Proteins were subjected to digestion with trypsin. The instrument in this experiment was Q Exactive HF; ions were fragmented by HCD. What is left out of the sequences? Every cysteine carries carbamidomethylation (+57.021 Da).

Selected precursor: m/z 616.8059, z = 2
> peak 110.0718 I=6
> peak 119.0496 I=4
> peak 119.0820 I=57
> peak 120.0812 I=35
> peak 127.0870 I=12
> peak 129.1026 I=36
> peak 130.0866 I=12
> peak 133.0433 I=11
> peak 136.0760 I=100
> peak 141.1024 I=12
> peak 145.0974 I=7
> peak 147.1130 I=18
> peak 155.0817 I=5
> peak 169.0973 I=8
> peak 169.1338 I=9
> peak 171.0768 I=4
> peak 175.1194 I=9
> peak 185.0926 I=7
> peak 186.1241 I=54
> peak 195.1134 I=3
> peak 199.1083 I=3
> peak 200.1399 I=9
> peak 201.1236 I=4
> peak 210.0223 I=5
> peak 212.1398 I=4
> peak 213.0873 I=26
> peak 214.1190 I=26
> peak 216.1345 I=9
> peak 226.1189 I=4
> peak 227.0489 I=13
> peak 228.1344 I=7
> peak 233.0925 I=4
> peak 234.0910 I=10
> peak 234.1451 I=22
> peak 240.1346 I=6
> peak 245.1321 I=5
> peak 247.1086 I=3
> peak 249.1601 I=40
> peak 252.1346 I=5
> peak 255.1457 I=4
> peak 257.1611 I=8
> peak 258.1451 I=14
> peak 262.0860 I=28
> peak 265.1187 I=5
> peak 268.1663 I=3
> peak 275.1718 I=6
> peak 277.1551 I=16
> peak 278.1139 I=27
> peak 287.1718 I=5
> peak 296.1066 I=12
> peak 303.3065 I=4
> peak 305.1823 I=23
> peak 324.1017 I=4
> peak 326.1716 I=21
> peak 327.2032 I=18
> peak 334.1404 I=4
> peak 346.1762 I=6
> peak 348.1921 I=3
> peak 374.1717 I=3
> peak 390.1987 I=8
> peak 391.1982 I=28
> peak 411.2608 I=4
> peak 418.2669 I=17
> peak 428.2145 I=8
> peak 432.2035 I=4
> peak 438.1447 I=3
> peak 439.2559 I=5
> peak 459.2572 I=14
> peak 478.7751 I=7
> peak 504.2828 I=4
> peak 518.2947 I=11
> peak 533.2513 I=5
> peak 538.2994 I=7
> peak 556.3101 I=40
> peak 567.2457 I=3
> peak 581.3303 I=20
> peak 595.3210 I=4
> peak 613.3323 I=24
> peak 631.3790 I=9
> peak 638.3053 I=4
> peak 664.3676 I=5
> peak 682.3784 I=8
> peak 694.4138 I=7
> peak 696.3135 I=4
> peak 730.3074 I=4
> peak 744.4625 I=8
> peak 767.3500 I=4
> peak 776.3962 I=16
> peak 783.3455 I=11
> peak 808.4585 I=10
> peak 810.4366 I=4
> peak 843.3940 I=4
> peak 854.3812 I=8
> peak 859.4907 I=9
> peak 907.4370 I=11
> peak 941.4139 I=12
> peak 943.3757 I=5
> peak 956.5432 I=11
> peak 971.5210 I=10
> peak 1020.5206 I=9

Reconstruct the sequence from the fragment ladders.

The precursor sits at m/z 616.8059 with charge 2+, so the neutral mass is 1231.597 Da.

y series | from C-terminus | start H2O + H+ (19.018):
y1 147.1130: +128.0952 = K
y2 234.1451: +87.0321 = S
y3 305.1823: +71.0372 = A
y4 418.2669: +113.0846 = L/I
y5 581.3303: +163.0634 = Y
y6 694.4138: +113.0835 = L/I
y7 808.4585: +114.0447 = N
y8 971.5210: +163.0625 = Y
Remaining mass between the last y ion and MH+: 261.08 = possibly C(+57.02) + T, or M(+15.99) + N (order not shown)

These singly charged ions give only part of the sequence: {261.08}YNLYLASK. L is written for L/I.

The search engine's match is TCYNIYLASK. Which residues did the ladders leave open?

261.08 = TC(+57.02) (calculated 261.078)
Total: 1231.591 Da calculated, 1231.597 Da from the precursor.

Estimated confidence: very strong, 99%
Fragment matches: 136.0760 [immonium Y] | 129.1026 [y1-H2O+] | 262.0860 [b2+] | 391.1982 [int. YNI] | 305.1823 [y3+] | 234.1451 [y2+] | 581.3303 [y5+] | 147.1130 [y1+] | 418.2669 [y4+] | 130.0866 [y1-NH3+] | 133.0433 [immonium C(cam)] | 971.5210 [y8+] | 234.0910 [a2+] | 808.4585 [y7+] | 216.1345 [y2-H2O+] | 694.4138 [y6+] | 287.1718 [y3-H2O+] | 504.2828 [int. NIYL] | 438.1447 [int. CYN] | 348.1921 [int. YLA]